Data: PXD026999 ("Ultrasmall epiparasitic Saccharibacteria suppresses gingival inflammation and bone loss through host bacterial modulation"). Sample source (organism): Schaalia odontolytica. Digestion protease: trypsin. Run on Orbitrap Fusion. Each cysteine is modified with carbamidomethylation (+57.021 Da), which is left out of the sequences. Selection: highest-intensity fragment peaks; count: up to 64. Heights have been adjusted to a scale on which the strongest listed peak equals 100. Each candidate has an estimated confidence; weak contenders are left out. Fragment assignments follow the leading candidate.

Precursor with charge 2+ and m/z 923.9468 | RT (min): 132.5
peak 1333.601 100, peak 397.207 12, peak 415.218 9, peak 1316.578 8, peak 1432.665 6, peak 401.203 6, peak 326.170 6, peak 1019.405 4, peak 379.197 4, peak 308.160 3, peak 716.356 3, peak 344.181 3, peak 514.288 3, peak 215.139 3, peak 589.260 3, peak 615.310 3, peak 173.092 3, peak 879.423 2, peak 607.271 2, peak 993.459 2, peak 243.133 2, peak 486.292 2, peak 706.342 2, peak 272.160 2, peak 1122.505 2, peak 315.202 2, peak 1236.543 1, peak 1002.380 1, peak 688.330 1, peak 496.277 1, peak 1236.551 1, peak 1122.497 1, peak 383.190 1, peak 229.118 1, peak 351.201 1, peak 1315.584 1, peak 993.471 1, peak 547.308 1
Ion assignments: 315.202 [y3] | 615.310 [y6] | 716.356 [y7] | 879.423 [y8] | 993.459 [y9] | 1122.505 [y10] | 1236.551 [y11] | 1333.601 [y12] | 1432.665 [y13] | 243.133 [b2] | 344.181 [b3] | 415.218 [b4] | 514.288 [b5] | 1315.584 [y12-H2O] | 1316.578 [y12-NH3] | 326.170 [b3-H2O] | 397.207 [b4-H2O] | 496.277 [b5-H2O] | 215.139 [a2] | 486.292 [a5] | 173.092 [internal-TA] | 272.160 [internal-TAV]
Sequences that fit:
1) EITAVPNENYTGNEPAK 99%
Modified residues: none | Monoisotopic mass: 1845.8745 Da | Explained intensity: 83% | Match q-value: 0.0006 | Precursor neutral mass: 1845.879 Da | Specificity: one end was not made by the enzyme